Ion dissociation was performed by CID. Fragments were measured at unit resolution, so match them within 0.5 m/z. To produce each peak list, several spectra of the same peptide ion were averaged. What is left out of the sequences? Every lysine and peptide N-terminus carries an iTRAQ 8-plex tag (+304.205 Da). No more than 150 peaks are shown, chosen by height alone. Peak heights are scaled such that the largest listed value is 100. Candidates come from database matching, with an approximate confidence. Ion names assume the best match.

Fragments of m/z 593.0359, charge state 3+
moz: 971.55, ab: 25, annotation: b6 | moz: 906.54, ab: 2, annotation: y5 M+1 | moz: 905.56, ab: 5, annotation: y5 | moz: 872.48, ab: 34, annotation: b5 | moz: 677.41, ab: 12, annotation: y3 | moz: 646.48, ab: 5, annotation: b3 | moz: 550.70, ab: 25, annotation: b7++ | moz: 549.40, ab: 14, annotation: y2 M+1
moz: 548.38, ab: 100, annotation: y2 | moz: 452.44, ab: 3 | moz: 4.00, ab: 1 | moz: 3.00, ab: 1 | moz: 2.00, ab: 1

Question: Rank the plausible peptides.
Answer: LVELIVEEPK (high)

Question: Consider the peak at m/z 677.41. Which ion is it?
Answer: The signal at m/z 677.41 is annotated y3: the last 3 residues (EPK), charge 1+.

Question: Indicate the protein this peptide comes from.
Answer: ATP sulfurylase 1, chloroplastic (APS1, Q9LIK9), residues 58 to 67.